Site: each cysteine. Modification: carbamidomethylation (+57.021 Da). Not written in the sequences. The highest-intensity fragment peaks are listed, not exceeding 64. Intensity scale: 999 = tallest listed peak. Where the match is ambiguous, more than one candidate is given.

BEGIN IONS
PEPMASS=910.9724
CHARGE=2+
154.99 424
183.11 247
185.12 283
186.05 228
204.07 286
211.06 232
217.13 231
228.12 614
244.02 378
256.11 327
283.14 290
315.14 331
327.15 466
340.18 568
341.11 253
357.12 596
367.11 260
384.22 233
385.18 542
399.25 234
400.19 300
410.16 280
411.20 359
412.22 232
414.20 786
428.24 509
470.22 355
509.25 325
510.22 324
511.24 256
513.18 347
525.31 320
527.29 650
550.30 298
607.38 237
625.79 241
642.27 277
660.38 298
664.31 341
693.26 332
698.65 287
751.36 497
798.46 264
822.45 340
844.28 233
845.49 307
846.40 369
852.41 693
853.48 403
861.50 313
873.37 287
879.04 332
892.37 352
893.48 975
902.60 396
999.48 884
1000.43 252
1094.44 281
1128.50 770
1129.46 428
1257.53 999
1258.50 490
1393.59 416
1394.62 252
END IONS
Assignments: 154.99 is y1+ | 211.06 is b2-NH3+ | 228.12 is b2+ | 283.14 is y2+ | 340.18 is y3+ | 357.12 is b3+ | 367.11 is y8-H2O++ | 400.19 is a4+ | 410.16 is b4-H2O+ | 428.24 is b4+ | 550.30 is y5+ | 607.38 is y6+ | 664.31 is y7+ | 693.26 is b6+ | 751.36 is y8+ | 822.45 is b7+ | 852.41 is y9+ | 853.48 is y9+ isotope | 999.48 is y10+ | 1000.43 is y10+ isotope | 1128.50 is y11+ | 1129.46 is y11+ isotope | 1257.53 is y12+ | 1258.50 is y12+ isotope | 1393.59 is y13+ | 1394.62 is y13+ isotope
Interpretation: LNEAK(+8.01)EEFTSGGPLGQK(+8.01), near certain
Mods: a heavy SILAC label on K5 and a heavy SILAC label on K17 | Elemental formula: C66[13C]12H125N17[15N]4O28 | Precursor error: +0.9 ppm | Cleavages seen: 14 of 16 | Organism: Homo sapiens | Residues whose order the peaks leave open: L1-N2, P13-L14

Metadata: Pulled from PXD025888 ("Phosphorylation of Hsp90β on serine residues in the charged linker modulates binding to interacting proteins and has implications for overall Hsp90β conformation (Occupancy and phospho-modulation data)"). The sample under study is from Homo sapiens. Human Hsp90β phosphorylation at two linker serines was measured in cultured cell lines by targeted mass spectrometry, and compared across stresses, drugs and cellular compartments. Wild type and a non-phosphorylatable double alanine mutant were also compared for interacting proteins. The mass spectrometer used for acquisition was Orbitrap Fusion. Low-resolution MS/MS; allow 0.5 m/z on fragment masses.